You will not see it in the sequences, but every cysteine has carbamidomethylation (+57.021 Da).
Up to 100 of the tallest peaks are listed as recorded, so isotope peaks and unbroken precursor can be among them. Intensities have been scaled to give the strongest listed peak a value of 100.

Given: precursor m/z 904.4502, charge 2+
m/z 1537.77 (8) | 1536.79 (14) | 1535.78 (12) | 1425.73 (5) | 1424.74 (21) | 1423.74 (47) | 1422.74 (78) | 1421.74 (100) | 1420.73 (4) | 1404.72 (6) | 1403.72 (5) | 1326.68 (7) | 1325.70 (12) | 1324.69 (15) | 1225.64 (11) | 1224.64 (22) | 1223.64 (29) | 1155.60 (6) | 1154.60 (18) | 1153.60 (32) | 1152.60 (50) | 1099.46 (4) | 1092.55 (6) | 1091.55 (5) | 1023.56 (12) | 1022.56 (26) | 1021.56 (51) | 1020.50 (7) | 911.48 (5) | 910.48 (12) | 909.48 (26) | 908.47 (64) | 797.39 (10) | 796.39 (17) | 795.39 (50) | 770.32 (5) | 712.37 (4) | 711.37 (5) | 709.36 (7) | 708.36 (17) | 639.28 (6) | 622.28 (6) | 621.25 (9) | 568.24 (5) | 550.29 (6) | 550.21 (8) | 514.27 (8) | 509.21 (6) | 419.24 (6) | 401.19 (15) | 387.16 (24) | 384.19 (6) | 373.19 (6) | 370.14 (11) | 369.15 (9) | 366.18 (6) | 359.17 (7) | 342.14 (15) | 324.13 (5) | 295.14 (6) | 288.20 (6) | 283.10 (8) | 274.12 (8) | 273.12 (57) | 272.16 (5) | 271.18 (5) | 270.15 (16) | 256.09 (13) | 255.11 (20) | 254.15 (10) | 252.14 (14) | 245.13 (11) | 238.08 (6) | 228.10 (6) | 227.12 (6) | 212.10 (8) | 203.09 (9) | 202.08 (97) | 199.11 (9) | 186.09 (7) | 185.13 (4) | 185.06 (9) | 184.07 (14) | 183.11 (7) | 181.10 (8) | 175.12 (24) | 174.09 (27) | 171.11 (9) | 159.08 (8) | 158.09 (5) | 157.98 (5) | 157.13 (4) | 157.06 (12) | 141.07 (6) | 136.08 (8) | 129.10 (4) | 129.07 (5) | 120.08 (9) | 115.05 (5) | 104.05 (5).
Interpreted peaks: y1 +R = 175.12; y2 +L = 288.20; y3 +M = 419.24; y4 +M = 550.29; y6 +SA = 708.36; y7 +S = 795.39; y8 +L = 908.47; y9 +I = 1021.56; y10 +M = 1152.60; y11 +A = 1223.64; y12 +T = 1324.69; y13 +P = 1421.74; y13²⁺ = 711.37; y14 +N = 1535.78; b2 +NS = 202.08; b3 +A = 273.12; b4 +N = 387.16; y1-NH3 = 158.09; y2-NH3 = 271.18; y13-H2O = 1403.72; y13-NH3 = 1404.72; b2-H2O = 184.07; b2-NH3 = 185.06; b3-H2O = 255.11; b3-NH3 = 256.09; b4-H2O = 369.15; b4-NH3 = 370.14; b6-NH3 = 568.24; b7-NH3 = 639.28; b8-NH3 = 770.32; a2 = 174.09; a3 = 245.13; a4 = 359.17; int SA-H2O = 141.07; int SA = 159.08; int PT-CO = 171.11; int PT-H2O = 181.10; int AN = 186.09; int PT = 199.11; int AM = 203.09; int NP = 212.10; int PTA-H2O = 252.14; int PTA = 270.15; int ANPT = 384.19; int PTAM = 401.19; int PTAMI = 514.27; Imm-M = 104.05; b3 isotope = 274.12; y6 isotope = 709.36; y7 isotope = 796.39; y7 2nd isotope = 797.39; y8 isotope = 909.48; y8 2nd isotope = 910.48; y8 3rd isotope = 911.48; y9 isotope = 1022.56; y9 2nd isotope = 1023.56; y10 isotope = 1153.60; y10 2nd isotope = 1154.60; y10 3rd isotope = 1155.60; y11 isotope = 1224.64; y11 2nd isotope = 1225.64; y12 isotope = 1325.70; y13 isotope = 1422.74; y13 2nd isotope = 1423.74; y13 3rd isotope = 1424.74; y14 isotope = 1536.79
Possible identities:
#1 NSANPTAMILSSAMMLR: high
Mods: none
Calculated monoisotopic mass: 1806.8790 Da
Bonds covered: 14 of 16
Protein: Isocitrate dehydrogenase [NAD] subunit 1, mitochondrial (IDH1, A0A1D8PEM5)
Residues: 301-317
Precursor neutral mass: 1806.886 Da
Stretches of unproven order: N1-S2, S12-A13

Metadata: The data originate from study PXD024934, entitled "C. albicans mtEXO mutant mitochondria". The sample was sourced from Candida albicans. Sample details: material: isolated mitochondria; extract: FASP trypsin digest. Peptides were generated by digestion with trypsin. Which instrument and fragmentation? LTQ Orbitrap Elite and HCD.